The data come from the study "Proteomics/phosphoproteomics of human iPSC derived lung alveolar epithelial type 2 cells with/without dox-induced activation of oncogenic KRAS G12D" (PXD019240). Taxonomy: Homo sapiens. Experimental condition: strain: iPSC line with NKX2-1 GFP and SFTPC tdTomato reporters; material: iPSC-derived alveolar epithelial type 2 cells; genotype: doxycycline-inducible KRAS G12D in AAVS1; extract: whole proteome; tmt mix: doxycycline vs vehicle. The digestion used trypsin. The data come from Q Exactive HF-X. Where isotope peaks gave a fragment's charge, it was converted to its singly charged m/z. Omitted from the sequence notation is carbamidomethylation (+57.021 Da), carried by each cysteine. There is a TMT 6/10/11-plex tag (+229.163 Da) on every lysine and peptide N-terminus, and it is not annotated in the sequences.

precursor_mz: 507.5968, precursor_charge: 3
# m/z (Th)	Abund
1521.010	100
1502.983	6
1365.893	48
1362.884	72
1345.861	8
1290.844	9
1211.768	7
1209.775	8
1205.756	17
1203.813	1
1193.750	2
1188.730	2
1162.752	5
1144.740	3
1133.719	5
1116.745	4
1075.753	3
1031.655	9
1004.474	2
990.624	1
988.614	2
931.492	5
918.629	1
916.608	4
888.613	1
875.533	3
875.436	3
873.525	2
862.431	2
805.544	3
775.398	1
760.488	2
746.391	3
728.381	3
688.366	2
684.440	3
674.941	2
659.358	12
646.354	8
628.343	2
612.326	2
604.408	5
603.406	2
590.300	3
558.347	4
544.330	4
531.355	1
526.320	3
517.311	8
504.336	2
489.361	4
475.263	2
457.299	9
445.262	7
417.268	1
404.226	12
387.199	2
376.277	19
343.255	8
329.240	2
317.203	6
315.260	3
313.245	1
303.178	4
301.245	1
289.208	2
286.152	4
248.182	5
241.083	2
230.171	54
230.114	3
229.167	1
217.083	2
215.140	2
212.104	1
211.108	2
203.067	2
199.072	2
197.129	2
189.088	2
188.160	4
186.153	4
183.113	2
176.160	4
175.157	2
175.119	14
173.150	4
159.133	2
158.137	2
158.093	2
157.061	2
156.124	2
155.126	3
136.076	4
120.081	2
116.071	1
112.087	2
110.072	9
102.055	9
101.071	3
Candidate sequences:
1) INSDSEELTQR: secure
Modified residues: only the fixed ones
Formula: C59[13C]4H106N17[15N]O25
Share of listed intensity explained: 27%
Bond coverage: 10 of 10
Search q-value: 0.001
Precursor neutral mass: 1519.769 Da
Assignments: [(101.071, "immonium Q"), (102.055, "immonium E"), (112.087, "immonium R-NH3"), (158.093, "y1-NH3+"), (175.119, "y1+"), (230.171, "intact tag"), (286.152, "y2-NH3+"), (303.178, "y2+"), (315.260, "a1+"), (343.255, "b1+"), (387.199, "y3-NH3+"), (404.226, "y3+"), (457.299, "b2+"), (517.311, "y4+"), (526.320, "b3-H2O+"), (544.330, "b3+"), (628.343, "y5-H2O+"), (646.354, "y5+"), (659.358, "b4+"), (728.381, "b5-H2O+"), (746.391, "b5+"), (775.398, "y6+"), (862.431, "y7+"), (875.436, "b6+"), (1004.474, "b7+")]